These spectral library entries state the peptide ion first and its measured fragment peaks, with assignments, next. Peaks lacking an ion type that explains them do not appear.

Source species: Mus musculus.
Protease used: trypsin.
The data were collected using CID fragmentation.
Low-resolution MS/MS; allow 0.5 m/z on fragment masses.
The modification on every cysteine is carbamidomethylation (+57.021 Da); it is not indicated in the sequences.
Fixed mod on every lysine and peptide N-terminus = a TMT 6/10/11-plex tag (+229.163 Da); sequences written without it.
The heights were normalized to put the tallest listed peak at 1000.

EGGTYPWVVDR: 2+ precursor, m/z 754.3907
359.20 / 113 b1
574.42 / 110 b4
709.44 / 125 a5
737.39 / 712 b5
745.76 / 937 parent-H2O 2+
771.51 / 247 y6
934.55 / 158 y7
1020.58 / 258 b7
1092.61 / 92 y9
1119.66 / 281 b8
1149.61 / 518 y10
1218.68 / 110 b9
1333.73 / 1000 b10
Probability correct: 99%